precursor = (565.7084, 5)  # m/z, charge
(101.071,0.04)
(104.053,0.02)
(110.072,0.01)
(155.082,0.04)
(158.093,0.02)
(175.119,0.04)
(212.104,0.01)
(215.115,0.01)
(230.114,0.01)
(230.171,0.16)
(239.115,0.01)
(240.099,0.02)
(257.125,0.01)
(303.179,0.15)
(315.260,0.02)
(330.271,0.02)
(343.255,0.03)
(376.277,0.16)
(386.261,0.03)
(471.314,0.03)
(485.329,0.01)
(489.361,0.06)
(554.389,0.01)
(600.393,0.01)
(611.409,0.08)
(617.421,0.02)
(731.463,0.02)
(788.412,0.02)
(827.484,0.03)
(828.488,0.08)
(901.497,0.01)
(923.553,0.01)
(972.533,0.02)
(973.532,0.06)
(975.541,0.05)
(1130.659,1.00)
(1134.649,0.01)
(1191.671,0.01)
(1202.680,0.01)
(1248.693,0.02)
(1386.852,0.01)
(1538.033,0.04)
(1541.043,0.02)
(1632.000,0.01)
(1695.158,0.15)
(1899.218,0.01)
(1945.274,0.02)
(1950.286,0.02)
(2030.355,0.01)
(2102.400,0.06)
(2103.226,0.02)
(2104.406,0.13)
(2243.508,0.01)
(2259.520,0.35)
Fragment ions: 230.171 (cleaved tag); 376.277 (y1); 611.409 (b4); 973.532 (y6-NH3); 489.361 (y2); 101.071 (imm. Q); 155.082 (b2); 617.421 (y3); 1248.693 (b13); 731.463 (y4); 104.053 (imm. M); 923.553 (b8); 1134.649 (b11); 600.393 (y3-NH3); 1191.671 (b12)
Best candidate: GPVK(+229.16)PTGGPGGGGTQTQQQMNQLK(+229.16) (probable)
Modifications: a TMT 6/10/11-plex tag on K4 and a TMT 6/10/11-plex tag on K24
Chemical formula: C114[13C]8H204N34[15N]2O38S
Calculated monoisotopic mass: 2823.5067 Da
Mass error: -0.4 ppm
Intensity explained: 22%
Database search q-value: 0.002
Source protein: Probable ATP-dependent RNA helicase DDX6 (DDX6, P26196)
Organism: Homo sapiens
Order taken from the database: G1-P2, V3-K4, P5-G8, P9-G11, T14-M20

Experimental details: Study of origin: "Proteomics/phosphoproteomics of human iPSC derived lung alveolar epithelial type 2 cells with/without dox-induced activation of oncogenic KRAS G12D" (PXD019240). Species: Homo sapiens. Recorded for this sample: strain: iPSC line with NKX2-1 GFP and SFTPC tdTomato reporters; material: iPSC-derived alveolar epithelial type 2 cells; genotype: doxycycline-inducible KRAS G12D in AAVS1; extract: whole proteome; tmt mix: doxycycline vs vehicle. The peptides come from proteins digested with trypsin. Instrument of acquisition: Q Exactive HF-X. Fragments with a clear isotope pattern were recalculated as singly charged ions.